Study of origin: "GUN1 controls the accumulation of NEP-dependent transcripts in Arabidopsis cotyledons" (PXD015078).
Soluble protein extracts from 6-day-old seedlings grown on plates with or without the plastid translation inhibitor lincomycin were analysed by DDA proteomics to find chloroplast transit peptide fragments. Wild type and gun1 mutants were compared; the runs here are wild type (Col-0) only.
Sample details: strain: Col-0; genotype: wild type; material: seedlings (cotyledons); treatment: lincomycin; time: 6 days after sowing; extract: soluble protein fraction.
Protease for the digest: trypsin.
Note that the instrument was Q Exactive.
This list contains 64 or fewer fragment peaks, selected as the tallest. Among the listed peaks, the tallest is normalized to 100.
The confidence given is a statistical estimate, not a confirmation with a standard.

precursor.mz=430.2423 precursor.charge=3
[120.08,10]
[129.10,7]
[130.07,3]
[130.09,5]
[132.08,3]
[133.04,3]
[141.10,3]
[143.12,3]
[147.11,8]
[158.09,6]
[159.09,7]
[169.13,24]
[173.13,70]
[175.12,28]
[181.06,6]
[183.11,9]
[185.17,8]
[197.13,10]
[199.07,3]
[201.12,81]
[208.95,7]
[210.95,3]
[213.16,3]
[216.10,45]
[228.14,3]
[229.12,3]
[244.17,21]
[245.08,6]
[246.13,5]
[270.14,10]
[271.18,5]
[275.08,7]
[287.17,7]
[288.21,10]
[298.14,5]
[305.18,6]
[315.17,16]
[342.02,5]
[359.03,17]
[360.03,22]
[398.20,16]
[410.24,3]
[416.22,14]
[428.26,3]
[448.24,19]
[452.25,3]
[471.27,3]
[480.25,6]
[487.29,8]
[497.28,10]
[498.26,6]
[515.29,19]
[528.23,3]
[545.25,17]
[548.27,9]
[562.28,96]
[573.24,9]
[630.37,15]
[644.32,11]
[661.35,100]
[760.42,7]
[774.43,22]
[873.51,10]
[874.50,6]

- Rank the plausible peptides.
  SLSQVLVNC[Carbamidomethyl]LR
Est. probability: 99%

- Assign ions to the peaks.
  y5+ (661.35); y4+ (562.28); b2+ (201.12); a2+ (173.13); internal SQ (216.10); y1+ (175.12); y6+ (774.43); b5+ (515.29); y3+ (448.24); y4-NH3+ (545.25); internal SQV (315.17); b4-H2O+ (398.20); b4+ (416.22); y5-NH3+ (644.32); b5-H2O+ (497.28); y2+ (288.21); b3-H2O+ (270.14); y7+ (873.51); b2-H2O+ (183.11); internal VL-CO (185.17); a5+ (487.29); internal NC[Carbamidomethyl] (275.08); b5-NH3+ (498.26); y1-NH3+ (158.09); y2-NH3+ (271.18); immonium C(cam) (133.04); internal VL (213.16); internal LSQV (428.26); internal QV (228.14)

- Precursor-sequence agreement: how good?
  m/z (calc) = 430.2396; error = +6.3 ppm.